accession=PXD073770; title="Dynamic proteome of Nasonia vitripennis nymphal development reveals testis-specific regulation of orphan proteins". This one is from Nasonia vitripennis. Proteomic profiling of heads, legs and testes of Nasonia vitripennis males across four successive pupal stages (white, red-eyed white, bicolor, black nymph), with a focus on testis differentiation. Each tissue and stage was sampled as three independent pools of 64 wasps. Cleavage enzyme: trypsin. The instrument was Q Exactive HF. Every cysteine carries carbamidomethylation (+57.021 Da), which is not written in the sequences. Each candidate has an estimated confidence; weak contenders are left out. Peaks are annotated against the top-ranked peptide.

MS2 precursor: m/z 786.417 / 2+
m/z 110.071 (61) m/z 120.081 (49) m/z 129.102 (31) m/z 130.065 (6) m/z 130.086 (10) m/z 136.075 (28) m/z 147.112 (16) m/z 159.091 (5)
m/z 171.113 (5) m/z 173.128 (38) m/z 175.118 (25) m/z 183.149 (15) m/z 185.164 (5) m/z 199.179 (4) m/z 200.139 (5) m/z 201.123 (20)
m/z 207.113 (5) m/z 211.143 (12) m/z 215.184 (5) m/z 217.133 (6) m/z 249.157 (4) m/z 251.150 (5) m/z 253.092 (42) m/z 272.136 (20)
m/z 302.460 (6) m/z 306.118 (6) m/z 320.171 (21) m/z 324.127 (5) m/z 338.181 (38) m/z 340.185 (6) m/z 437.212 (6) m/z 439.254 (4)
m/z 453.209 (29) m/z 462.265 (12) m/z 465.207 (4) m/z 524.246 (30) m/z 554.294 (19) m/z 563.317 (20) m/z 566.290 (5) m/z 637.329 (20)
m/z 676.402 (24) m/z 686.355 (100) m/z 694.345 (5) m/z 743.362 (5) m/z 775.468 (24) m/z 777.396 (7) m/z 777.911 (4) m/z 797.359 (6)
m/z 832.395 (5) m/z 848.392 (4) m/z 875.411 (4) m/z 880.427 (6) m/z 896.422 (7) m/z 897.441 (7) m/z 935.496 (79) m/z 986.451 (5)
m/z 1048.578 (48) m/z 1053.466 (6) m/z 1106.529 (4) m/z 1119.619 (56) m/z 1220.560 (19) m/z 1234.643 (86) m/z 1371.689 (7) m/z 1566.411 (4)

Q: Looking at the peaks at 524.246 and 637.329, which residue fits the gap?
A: Observed 113.083, residue mass 113.084, matched to leucine or isoleucine (L/I).

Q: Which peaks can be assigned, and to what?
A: [(110.071, "imm H"), (173.128, "a2"), (175.118, "y1"), (201.123, "b2"), (251.150, "internal LH"), (253.092, "internal HD"), (320.171, "b3-H2O"), (324.127, "internal HDA"), (338.181, "b3"), (437.212, "internal LHDA"), (453.209, "b4"), (462.265, "y4"), (524.246, "b5"), (563.317, "y5"), (637.329, "b6"), (676.402, "y6"), (686.355, "y12++"), (775.468, "y7"), (797.359, "b7"), (896.422, "b8"), (935.496, "y8"), (1048.578, "y9"), (1119.619, "y10"), (1234.643, "y11"), (1371.689, "y12")]

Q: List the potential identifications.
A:
  SLHDALCVLTSTVR | 99%

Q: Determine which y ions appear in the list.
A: y1, y4, y5, y6, y7, y8, y9, y10, y11 and y12.

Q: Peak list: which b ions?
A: b2, b3, b4, b5, b6, b7 and b8.